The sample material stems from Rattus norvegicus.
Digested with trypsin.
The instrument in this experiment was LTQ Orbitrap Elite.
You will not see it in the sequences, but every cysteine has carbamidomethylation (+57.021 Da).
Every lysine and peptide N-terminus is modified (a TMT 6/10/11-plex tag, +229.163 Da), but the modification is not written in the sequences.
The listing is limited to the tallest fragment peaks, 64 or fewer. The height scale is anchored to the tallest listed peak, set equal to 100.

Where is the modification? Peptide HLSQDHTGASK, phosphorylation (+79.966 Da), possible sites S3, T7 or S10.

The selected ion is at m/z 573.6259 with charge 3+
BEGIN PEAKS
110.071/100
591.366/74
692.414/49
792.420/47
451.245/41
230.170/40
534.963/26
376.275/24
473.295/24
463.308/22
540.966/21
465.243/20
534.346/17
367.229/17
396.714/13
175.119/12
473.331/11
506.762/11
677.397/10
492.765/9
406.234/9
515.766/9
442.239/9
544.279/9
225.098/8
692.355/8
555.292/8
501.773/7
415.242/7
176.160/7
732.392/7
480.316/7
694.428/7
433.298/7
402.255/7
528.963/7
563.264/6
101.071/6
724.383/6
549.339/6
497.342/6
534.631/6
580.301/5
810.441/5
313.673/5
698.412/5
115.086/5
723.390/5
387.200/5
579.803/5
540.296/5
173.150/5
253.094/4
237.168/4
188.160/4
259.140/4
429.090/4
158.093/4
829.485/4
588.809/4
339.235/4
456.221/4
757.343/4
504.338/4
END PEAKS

The modification sits at S3, so the peptide is HLS(+79.97)QDHTGASK. y6 2+ at 415.242 and y5 at 692.414 can be explained by S3 but not by T7. On the basis of y2 at 463.308, y4 at 591.366 and y5 at 692.414, the site that fits is S3, not S10.

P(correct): 99%
Explained peaks: 101.071 -> Imm-Q; 110.071 -> Imm-H; 225.098 -> internal DH-CO; 230.170 -> intact tag; 253.094 -> internal DH; 339.235 -> a1; 367.229 -> b1; 376.275 -> y1; 396.714 -> b5-H3PO4 2+; 406.234 -> y6-H2O 2+; 415.242 -> y6 2+; 463.308 -> y2; 465.243 -> b6-H3PO4 2+; 480.316 -> b2; 515.766 -> b7-H3PO4 2+; 534.346 -> y3; 540.966 -> p-H3PO4 3+; 544.279 -> b8-H3PO4 2+; 549.339 -> b3-H3PO4; 591.366 -> y4; 677.397 -> b4-H3PO4; 692.414 -> y5; 792.420 -> b5-H3PO4